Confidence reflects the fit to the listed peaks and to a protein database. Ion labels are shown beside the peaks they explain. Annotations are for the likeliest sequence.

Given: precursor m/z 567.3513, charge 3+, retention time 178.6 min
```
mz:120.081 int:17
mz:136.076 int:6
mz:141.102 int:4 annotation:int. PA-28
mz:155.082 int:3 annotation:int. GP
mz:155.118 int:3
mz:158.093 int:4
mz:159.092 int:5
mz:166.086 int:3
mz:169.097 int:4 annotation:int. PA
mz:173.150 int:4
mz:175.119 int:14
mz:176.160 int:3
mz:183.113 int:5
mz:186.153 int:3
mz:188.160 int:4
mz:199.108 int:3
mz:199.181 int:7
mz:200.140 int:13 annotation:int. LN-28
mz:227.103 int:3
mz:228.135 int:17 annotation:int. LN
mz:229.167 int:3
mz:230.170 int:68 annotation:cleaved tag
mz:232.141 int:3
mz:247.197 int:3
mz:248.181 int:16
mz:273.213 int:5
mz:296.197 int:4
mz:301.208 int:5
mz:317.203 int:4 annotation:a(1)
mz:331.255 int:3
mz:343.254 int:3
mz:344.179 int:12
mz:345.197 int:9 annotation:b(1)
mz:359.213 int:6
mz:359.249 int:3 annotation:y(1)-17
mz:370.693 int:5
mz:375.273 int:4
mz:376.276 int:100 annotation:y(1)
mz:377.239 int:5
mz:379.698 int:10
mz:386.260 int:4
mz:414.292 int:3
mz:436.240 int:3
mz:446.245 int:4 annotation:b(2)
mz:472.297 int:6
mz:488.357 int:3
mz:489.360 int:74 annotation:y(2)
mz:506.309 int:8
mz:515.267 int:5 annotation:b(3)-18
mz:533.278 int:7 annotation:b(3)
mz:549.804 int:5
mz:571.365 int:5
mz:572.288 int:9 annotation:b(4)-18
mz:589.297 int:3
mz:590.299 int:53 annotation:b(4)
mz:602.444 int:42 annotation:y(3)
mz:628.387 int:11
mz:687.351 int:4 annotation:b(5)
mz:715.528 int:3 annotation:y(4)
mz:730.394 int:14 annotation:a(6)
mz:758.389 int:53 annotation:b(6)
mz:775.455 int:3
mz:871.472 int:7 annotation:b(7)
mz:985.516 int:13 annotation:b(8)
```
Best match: (+229.16)-DTSGPALNILIK(+229.16) (secure)
Mods: a TMT 6/10/11-plex tag on the N-terminus and a TMT 6/10/11-plex tag on K12 | Precursor error: +2.1 ppm | Share of listed intensity explained: 69% | Bonds covered: 11 of 11 | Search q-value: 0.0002

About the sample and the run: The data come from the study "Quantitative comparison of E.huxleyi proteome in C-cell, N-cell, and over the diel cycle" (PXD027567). The sample was obtained from Emiliania huxleyi. The protein sample was treated with trypsin for digestion. Acquisition details: instrument Q Exactive HF, fragmentation HCD.